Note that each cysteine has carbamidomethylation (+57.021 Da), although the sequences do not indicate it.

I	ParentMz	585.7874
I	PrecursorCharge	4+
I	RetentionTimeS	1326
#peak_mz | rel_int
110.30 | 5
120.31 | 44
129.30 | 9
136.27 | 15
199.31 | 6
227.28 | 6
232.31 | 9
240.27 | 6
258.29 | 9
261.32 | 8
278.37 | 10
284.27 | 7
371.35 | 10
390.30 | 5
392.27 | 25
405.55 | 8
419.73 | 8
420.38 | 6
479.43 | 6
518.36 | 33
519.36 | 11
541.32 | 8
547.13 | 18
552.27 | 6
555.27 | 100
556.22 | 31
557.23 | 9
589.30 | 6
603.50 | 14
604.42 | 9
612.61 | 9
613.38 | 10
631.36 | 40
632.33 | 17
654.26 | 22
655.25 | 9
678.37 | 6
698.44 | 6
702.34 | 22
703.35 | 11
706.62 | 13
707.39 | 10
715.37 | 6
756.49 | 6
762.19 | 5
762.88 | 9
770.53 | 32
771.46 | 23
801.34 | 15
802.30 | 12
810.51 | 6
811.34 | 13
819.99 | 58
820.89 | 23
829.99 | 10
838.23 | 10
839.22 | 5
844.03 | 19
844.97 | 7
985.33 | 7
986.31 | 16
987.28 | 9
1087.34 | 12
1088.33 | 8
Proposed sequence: KELFIAPEGMHTGQFVYCGR (0.99)
Modified residues: only the fixed ones
Molecular formula: C105H158N28O29S2
Theoretical neutral mass: 2339.1191 Da
Mass error: +0.6 ppm
Bonds covered: 13 of 19
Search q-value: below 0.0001
Order not shown by the fragments: K1-E2, P7-M10, G13-Q14, G19-R20
Fragment annotation: 120.31 (immonium F), 136.27 (immonium Y), 232.31 (y2), 258.29 (b2), 278.37 (y4++), 371.35 (b3), 392.27 (y3), 518.36 (b4), 519.36 (b4 isotope), 547.13 (y14+++), 555.27 (y4), 556.22 (y4 isotope), 612.61 (y10++), 631.36 (b5), 632.33 (b5 isotope), 654.26 (y5), 655.25 (y5 isotope), 702.34 (b6), 703.35 (b6 isotope), 706.62 (b13++ or y12++), 770.53 (b14++), 801.34 (y6), 819.99 (y14++), 844.03 (b15++), 986.31 (y8), 987.28 (y8 isotope), 1087.34 (y9), 1088.33 (y9 isotope)

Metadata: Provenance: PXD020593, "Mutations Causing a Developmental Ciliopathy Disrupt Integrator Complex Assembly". The study's record names Drosophila melanogaster and Homo sapiens. Conditions of this sample: strain: S2. enzyme=trypsin. Spectra from Orbitrap Fusion. Fragments were measured at unit resolution, so match them within 0.5 m/z.